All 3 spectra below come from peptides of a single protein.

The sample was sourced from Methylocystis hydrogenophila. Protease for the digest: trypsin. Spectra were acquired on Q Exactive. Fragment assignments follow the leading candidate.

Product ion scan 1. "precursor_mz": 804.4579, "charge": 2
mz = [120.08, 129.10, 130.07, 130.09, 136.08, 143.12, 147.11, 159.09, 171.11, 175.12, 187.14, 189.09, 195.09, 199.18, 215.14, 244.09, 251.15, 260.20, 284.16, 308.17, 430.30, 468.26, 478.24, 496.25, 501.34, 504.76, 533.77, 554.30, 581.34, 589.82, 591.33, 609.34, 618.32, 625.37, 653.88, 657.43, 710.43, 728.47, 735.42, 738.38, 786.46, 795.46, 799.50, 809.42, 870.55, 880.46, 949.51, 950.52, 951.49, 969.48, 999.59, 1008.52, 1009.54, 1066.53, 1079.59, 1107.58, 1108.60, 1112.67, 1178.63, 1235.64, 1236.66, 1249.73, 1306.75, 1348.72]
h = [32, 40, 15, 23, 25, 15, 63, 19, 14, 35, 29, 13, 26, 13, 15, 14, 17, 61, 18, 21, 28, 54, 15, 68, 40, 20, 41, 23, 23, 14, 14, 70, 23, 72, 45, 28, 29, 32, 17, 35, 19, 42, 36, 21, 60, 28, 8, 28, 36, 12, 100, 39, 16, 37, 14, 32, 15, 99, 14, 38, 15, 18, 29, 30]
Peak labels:
| m/z | ion |
|---|---|
| 999.59 | y11 |
| 1112.67 | y12 |
| 625.37 | y13²⁺ |
| 609.34 | b6 |
| 496.25 | b5 |
| 147.11 | y1 |
| 260.20 | y2 |
| 870.55 | y10 |
| 468.26 | a5 |
| 653.88 | y14²⁺ |
| 795.46 | p-H2O²⁺ |
| 129.10 | y1-H2O |
| 501.34 | y5 |
| 1008.52 | b11 |
| 1235.64 | b14 |
| 951.49 | b10 |
| 799.50 | y9 |
| 738.38 | b7 |
| 1107.58 | b12 |
| 728.47 | y8 |
| 1348.72 | b15 |
| 1306.75 | y14 |
| 187.14 | int(TI-CO) |
| 710.43 | y15²⁺ |
| 880.46 | b9 |
| 430.30 | y4 |
| 657.43 | y7 |
| 195.09 | int(GH) |
| 618.32 | b14²⁺ |
| 581.34 | a6 |
| 130.09 | y1-NH3 |
| 554.30 | b12²⁺ |
| 809.42 | b8 |
| 308.17 | int(IGH) |
| 504.76 | b11²⁺ |
| 284.16 | b3-H2O |
| 1249.73 | y13 |
| 251.15 | int(HL) |
| 478.24 | b5-H2O |
| 143.12 | int(IG-CO) |
| 215.14 | int(TI) |
| 1178.63 | b13 |
| 591.33 | b6-H2O |
| 1079.59 | a12 |
| 171.11 | int(IG) |
| 589.82 | b13²⁺ |
| 189.09 | b2 |
Proposed sequence: STIGHLEAAAGVAGLIK
P(correct): 0.99

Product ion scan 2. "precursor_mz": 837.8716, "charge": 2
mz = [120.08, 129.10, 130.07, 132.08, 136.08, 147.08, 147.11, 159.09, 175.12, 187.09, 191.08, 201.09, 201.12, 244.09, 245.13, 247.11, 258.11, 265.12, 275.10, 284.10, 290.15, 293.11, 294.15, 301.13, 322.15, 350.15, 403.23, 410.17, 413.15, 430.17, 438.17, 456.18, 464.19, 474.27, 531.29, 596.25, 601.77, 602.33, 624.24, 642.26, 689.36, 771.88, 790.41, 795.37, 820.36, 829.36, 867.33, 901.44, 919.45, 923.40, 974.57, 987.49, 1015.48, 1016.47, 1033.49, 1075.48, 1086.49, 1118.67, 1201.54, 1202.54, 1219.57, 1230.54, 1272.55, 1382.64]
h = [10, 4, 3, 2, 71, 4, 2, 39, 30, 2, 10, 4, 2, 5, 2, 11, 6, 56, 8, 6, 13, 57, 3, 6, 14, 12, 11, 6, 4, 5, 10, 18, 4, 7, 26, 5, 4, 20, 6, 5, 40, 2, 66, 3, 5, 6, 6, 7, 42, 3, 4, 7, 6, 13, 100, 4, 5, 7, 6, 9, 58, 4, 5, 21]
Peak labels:
| m/z | ion |
|---|---|
| 1033.49 | y10 |
| 136.08 | immonium Y |
| 790.41 | y8 |
| 1219.57 | y11 |
| 293.11 | b2 |
| 265.12 | a2 |
| 919.45 | y9 |
| 689.36 | y7 |
| 159.09 | immonium W |
| 175.12 | y1 |
| 531.29 | y5 |
| 1382.64 | y12 |
| 602.33 | y6 |
| 456.18 | b3 |
| 322.15 | int(YW-CO) |
| 290.15 | y2 |
| 1016.47 | y10-NH3 |
| 350.15 | int(YW) |
| 403.23 | y3 |
| 438.17 | b3-H2O |
| 1202.54 | y11-NH3 |
| 275.10 | b2-H2O |
| 474.27 | y4 |
| 901.44 | y9-H2O |
| 301.13 | int(WN) |
| 624.24 | b4-H2O |
| 1015.48 | y10-H2O |
| 867.33 | b6-H2O |
| 829.36 | p-NH3²⁺ |
| 642.26 | b4 |
| 244.09 | int(NE) |
| 430.17 | int(WNE) |
| 601.77 | y11-NH3²⁺ |
| 464.19 | int(YWN) |
Proposed sequence: EYYWNETSAGALDR
P(correct): 0.99

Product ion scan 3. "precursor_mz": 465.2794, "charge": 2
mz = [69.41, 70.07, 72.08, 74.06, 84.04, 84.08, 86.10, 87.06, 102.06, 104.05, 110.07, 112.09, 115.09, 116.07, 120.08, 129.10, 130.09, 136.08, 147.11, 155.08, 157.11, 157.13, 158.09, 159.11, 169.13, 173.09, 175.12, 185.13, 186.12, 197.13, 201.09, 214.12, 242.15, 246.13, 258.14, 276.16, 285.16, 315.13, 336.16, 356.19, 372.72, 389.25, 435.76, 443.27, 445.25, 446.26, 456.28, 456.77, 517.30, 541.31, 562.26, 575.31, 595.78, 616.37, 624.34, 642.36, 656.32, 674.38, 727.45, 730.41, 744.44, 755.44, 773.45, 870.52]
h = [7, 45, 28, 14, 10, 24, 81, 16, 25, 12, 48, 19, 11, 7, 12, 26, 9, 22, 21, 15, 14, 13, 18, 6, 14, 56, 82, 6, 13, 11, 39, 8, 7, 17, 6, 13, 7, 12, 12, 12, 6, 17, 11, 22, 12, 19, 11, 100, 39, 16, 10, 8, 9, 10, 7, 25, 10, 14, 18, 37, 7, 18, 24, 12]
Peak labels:
| m/z | ion |
|---|---|
| 456.77 | p-NH3²⁺ |
| 175.12 | y1 |
| 86.10 | immonium L/I |
| 72.08 | immonium V |
| 642.36 | b6 |
| 102.06 | immonium E |
| 773.45 | y7 |
| 112.09 | immonium R-NH3 |
| 158.09 | y1-NH3 |
| 727.45 | a7 |
| 755.44 | b7 |
| 389.25 | y3 |
| 541.31 | b5 |
| 674.38 | y6 |
| 74.06 | immonium T |
| 157.11 | y1-H2O |
| 456.28 | p-H2O²⁺ |
| 84.04 | immonium E-H2O |
| 575.31 | y5 |
| 624.34 | b6-H2O |
Proposed sequence: RVVGETLR
P(correct): 0.99
Likely co-fragmented peptide: AENVAAVEK, charge 2, m/z 465.75; its peaks: y1 147.11, b2 201.09, y2 276.16, b3 315.13, y4 446.26, y5 517.30, y6 616.37, y7 730.41

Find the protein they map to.
SDR family NAD(P)-dependent oxidoreductase (F7D13_12040, A0ABX6EIU5, Methylocystis rosea).